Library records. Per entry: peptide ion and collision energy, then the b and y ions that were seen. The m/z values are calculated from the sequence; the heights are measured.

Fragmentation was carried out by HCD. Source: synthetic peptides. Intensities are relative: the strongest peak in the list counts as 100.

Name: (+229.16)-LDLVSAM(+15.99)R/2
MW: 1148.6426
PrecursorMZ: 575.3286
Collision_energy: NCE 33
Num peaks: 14
175.119 72 y1
322.154 1 y2
343.254 32 b1
393.191 2 y3
458.281 100 b2
480.223 5 y4
571.365 39 b3
579.292 4 y5
670.434 41 b4
692.376 18 y6
757.466 24 b5
807.403 7 y7
828.503 27 b6
975.538 6 b7

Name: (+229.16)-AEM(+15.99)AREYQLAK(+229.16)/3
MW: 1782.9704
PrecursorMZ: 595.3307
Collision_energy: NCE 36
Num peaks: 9
301.207 17 b1
376.276 50 y1
430.250 33 b2
447.313 100 y2
560.397 83 y3
604.353 50 y8++
688.456 33 y4
851.519 33 y5
980.561 17 y6

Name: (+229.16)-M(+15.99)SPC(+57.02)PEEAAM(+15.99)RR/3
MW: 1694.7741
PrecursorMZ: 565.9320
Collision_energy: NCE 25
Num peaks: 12
175.119 52 y1
310.668 70 y5++
375.190 100 y6++
377.206 16 b1
464.238 31 b2
488.237 30 y8++
616.779 37 y10++
660.295 27 y11++
721.321 88 b4
761.339 37 b11++
947.416 40 b6
1076.459 23 b7

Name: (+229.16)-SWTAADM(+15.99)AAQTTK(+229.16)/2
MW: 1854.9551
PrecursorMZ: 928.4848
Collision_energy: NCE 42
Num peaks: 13
317.202 100 b1
376.276 70 y1
477.323 52 y2
503.282 52 b2
578.371 42 y3
604.329 61 b3
675.366 56 b4
706.430 21 y4
746.403 29 b5
777.467 24 y5
848.504 23 y6
861.430 86 b6
1008.466 2 b7

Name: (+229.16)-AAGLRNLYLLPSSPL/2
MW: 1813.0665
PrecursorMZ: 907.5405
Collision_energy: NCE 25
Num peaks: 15
229.155 69 y2
301.207 8 b1
316.187 23 y3
500.271 100 y5
544.824 4 b8++
601.366 15 b9++
613.356 15 y6
657.908 62 b10++
706.435 8 b11++
749.951 19 b12++
793.467 73 b13++
1088.641 4 b8
1201.725 12 b9
1314.810 50 b10
1585.926 8 b13

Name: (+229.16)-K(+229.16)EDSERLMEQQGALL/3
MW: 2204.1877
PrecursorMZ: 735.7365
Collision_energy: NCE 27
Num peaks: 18
132.102 11 y1
245.186 35 y2
358.739 4 b2++
373.245 2 y4
416.252 28 b3++
524.290 4 b5++
587.428 2 b1
602.340 7 b6++
658.882 4 b7++
724.403 7 b8++
788.924 17 b9++
831.498 4 b3
852.953 13 b10++
916.982 20 b11++
945.493 35 b12++
981.012 100 b13++
1037.554 17 b14++
1047.572 4 b5

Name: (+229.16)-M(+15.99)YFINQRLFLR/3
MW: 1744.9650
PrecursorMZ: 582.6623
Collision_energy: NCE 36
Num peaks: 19
175.119 100 y1
288.203 9 y2
352.732 4 y5++
377.206 10 b1
416.761 7 y6++
435.271 22 y3
473.783 3 y7++
530.325 7 y8++
540.269 23 b2
548.355 35 y4
599.816 6 b7++
603.859 11 y9++
656.358 4 b8++
685.391 31 y10++
729.892 8 b9++
786.434 6 b10++
800.421 6 b4
832.515 2 y6
946.558 2 y7

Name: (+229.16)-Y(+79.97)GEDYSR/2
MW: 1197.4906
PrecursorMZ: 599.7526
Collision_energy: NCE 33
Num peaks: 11
175.119 39 y1
262.151 12 y2
425.214 100 y3
473.200 7 b1
530.221 3 b2
540.241 13 y4
659.264 12 b3
726.305 5 y6
774.291 92 b4
937.354 16 b5
1024.386 9 b6

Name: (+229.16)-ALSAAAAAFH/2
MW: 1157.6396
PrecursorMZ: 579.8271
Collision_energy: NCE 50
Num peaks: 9
156.077 100 y1
301.207 31 b1
303.145 5 y2
414.291 17 b2
501.323 23 b3
572.361 32 b4
643.398 33 b5
714.435 14 b6
785.472 3 b7

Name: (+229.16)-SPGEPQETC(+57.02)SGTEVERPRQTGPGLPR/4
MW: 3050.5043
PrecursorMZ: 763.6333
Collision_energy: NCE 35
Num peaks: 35
175.119 9 y1
272.172 2 y2
317.202 23 b1
412.242 20 y11+++
471.276 11 b3
488.279 6 y13+++
539.330 3 y5
539.809 12 y10++
583.983 4 y16+++
596.352 5 y6
600.319 100 b4
612.994 7 y17+++
617.860 6 y11++
666.338 9 y18+++
682.381 2 y12++
697.372 6 b5
700.020 18 y19+++
743.034 10 y20+++
796.437 4 y14++
818.071 38 y22+++
825.430 17 b6
846.961 3 y15++
875.471 10 y16++
889.759 2 b23+++
912.444 29 y25+++
918.987 20 y17++
927.454 6 b24+++
954.473 12 b7
959.805 6 b25+++
999.003 18 y18++
1049.526 15 y19++
1055.521 4 b8
1114.034 11 b18++
1178.077 2 y21++
1226.604 4 y22++

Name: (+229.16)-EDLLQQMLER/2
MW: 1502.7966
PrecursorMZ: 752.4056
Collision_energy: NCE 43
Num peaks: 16
175.119 79 y1
304.162 9 y2
359.213 23 b1
417.246 8 y3
474.240 100 b2
548.286 10 y4
587.324 80 b3
676.345 10 y5
700.408 67 b4
804.403 9 y6
828.466 43 b5
917.487 10 y7
956.525 26 b6
1030.571 39 y8
1087.566 8 b7
1145.598 13 y9

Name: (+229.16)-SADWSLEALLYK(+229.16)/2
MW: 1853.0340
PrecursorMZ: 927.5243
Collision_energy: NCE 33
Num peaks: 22
317.202 15 b1
376.276 43 y1
388.239 11 b2
503.266 100 b3
539.339 42 y2
652.423 31 y3
689.346 16 b4
765.507 14 y4
776.378 19 b5
836.544 24 y5
889.462 16 b6
965.587 15 y6
1018.504 26 b7
1078.671 10 y7
1089.541 24 b8
1165.703 12 y8
1202.625 23 b9
1315.710 14 b10
1351.782 25 y9
1466.809 5 y10
1478.773 5 b11
1537.846 3 y11

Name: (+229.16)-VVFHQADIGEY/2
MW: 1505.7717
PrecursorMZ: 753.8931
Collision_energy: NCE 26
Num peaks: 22
182.081 2 y1
329.239 2 b1
368.145 2 y3
420.750 18 b5++
428.307 4 b2
456.269 14 b6++
481.229 2 y4
513.782 100 b7++
570.324 26 b8++
575.375 9 b3
596.256 1 y5
598.835 27 b9++
663.356 45 b10++
667.293 1 y6
712.434 16 b4
795.352 2 y7
840.493 8 b5
911.530 5 b6
932.411 2 y8
1026.557 7 b7
1139.641 2 b8
1196.662 1 b9